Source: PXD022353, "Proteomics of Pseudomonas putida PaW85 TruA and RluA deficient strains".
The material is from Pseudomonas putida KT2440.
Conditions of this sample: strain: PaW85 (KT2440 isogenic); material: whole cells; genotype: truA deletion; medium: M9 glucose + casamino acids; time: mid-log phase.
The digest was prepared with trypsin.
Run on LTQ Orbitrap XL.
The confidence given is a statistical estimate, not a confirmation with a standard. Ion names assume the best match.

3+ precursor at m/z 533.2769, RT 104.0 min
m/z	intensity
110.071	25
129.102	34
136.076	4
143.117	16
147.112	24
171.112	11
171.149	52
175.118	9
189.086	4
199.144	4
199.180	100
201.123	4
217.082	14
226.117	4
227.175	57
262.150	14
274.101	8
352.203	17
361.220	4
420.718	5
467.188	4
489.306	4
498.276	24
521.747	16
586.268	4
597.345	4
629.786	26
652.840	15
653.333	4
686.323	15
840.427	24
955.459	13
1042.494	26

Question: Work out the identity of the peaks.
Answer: 175.118 [y1] | 262.150 [y2] | 361.220 [y3] | 498.276 [y4] | 597.345 [y5] | 840.427 [y8] | 420.718 [y8^2+] | 955.459 [y9] | 1042.494 [y10] | 521.747 [y10^2+] | 586.268 [y11^2+] | 629.786 [y12^2+] | 686.323 [y13^2+] | 227.175 [b2] | 199.180 [a2] | 189.086 [internal SE-28] | 201.123 [internal LS] | 217.082 [internal SE] | 110.071 [immonium H]

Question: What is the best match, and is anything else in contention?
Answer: LLLSESDGGEVHVSR
Match confidence: 99%

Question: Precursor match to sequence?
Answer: The theoretical value, m/z 533.2775, yields a relative error of -1.2 ppm.